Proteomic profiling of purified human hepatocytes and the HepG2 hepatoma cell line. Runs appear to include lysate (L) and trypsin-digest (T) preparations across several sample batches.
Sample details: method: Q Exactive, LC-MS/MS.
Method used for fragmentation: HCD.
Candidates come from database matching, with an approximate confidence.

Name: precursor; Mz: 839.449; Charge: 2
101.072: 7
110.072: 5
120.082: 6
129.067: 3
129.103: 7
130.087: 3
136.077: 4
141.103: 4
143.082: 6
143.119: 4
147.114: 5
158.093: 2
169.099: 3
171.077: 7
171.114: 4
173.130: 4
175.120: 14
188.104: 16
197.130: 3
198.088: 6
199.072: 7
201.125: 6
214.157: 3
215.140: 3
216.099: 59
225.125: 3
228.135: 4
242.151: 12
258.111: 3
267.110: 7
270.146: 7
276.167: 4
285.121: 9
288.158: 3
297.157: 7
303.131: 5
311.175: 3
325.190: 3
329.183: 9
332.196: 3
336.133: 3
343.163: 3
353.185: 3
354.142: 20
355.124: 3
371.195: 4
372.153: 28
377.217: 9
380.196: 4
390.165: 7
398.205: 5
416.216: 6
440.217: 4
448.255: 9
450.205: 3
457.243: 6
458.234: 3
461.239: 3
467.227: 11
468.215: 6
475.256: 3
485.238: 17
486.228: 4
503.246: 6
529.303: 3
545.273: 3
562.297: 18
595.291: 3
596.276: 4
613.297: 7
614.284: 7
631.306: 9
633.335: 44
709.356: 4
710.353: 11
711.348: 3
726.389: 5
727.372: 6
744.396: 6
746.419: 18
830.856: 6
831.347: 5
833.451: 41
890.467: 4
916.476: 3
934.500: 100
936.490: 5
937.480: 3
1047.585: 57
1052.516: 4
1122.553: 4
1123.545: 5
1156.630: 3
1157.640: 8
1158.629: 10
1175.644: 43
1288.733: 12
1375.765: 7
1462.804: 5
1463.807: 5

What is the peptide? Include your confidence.
NTSSLQITSIANATTR
Certainty: 0.99
Not ruled out: none found

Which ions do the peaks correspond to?
101.072 is Imm-Q, 158.093 is y1-NH3, 173.130 is internal SL-CO, 175.120 is y1, 188.104 is a2, 197.130 is internal IT-H2O, 198.088 is b2-H2O, 199.072 is b2-NH3, 201.125 is internal SL, 214.157 is internal LQ-CO, 215.140 is internal IT, 216.099 is b2, 242.151 is internal LQ, 270.146 is internal SSL-H2O, 276.167 is y2, 285.121 is b3-H2O, 288.158 is internal SSL, 303.131 is b3, 311.175 is internal SLQ-H2O, 329.183 is internal SLQ, 372.153 is b4-H2O, 377.217 is y3, 390.165 is b4, 416.216 is internal SSLQ, 448.255 is y4, 475.256 is a5, 485.238 is b5-H2O, 503.246 is b5, 545.273 is y5-NH3, 562.297 is y5, 613.297 is b6-H2O, 614.284 is b6-NH3, 631.306 is b6, 633.335 is y6, 726.389 is b7-H2O, 727.372 is b7-NH3, 744.396 is b7, 746.419 is y7, 833.451 is y8, 934.500 is y9, 1047.585 is y10, 1157.640 is y11-H2O, 1158.629 is y11-NH3, 1175.644 is y11, 1288.733 is y12, 1375.765 is y13, 1462.804 is y14, 1463.807 is y14 isotope

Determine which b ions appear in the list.
b2, b3, b4, b5, b6 and b7.

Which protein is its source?
Hydroxyacyl-coenzyme A dehydrogenase, mitochondrial (HADH, Q16836), residues 147 to 162.

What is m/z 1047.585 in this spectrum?
The peak at m/z 1047.585 is assigned to y10, which represents the last 10 residues (ITSIANATTR), charge 1+.